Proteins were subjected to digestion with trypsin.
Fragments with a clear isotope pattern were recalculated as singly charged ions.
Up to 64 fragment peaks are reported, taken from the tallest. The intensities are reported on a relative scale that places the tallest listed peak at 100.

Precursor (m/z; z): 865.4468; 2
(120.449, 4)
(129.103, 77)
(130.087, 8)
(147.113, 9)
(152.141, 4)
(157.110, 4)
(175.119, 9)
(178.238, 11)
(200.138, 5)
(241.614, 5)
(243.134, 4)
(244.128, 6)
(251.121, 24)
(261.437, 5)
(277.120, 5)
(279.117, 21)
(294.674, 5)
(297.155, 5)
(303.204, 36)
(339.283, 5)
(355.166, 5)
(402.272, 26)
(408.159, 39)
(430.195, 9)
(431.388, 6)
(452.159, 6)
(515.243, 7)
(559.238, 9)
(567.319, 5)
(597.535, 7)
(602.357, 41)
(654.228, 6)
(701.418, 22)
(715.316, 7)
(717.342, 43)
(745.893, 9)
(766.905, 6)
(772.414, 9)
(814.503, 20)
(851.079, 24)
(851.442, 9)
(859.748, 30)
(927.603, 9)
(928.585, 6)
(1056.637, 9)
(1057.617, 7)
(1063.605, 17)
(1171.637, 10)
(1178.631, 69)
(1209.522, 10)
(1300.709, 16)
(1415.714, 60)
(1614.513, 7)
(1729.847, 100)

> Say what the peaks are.
147.113 [y(1)]; 303.204 [y(3)]; 402.272 [y(4)]; 602.357 [y(6)]; 701.418 [y(7)]; 814.503 [y(8)]; 927.603 [y(9)]; 1056.637 [y(10)]; 1171.637 [y(11)]; 1300.709 [y(12)]; 1415.714 [y(13)]; 772.414 [y(14)++]; 430.195 [b(4)]; 559.238 [b(5)]; 515.243 [b(9)++]; 129.103 [y(1)-H2O]; 130.087 [y(1)-NH3]; 297.155 [b(3)-H2O]

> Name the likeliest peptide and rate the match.
DAKDEDELLVAEVGVK [99%]

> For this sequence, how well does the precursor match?
From the calculated m/z, 865.4464, an error of +0.5 ppm follows.

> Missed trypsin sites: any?
1: after K3.